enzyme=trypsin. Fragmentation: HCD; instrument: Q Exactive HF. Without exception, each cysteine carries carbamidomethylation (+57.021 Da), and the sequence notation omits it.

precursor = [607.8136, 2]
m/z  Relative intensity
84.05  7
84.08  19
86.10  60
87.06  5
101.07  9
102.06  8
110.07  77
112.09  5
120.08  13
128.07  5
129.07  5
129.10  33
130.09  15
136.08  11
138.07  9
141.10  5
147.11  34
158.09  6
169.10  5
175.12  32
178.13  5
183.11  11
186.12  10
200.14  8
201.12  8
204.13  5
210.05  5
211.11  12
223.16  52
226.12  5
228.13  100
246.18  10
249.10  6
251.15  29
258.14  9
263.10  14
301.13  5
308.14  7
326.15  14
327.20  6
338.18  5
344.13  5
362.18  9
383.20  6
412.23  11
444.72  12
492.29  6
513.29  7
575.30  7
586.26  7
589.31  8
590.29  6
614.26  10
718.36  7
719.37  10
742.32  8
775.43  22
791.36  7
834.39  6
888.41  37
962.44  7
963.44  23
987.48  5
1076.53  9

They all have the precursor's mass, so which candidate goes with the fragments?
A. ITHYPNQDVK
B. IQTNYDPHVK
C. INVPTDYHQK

Option C: INVPTDYHQK. Tally of matched b and y ions: 2 for A, 2 for B and 9 for C.

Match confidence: 0.99
Peaks accounted for: 228.13: b2, 110.07: H immonium, 86.10: L/I immonium, 888.41: y7, 147.11: y1, 129.10: y1-H2O, 84.08: K-NH3 immonium, 130.09: y1-NH3, 211.11: b2-NH3, 444.72: y7(2+), 412.23: y3, 136.08: Y immonium, 614.26: internal PTDYH, 258.14: y2-NH3, 101.07: Q immonium, 200.14: a2, 742.32: internal PTDYHQ, 575.30: y4, 84.05: Q-NH3 immonium, 791.36: y6, 327.20: b3, 301.13: internal YH, 987.48: y8, 87.06: N immonium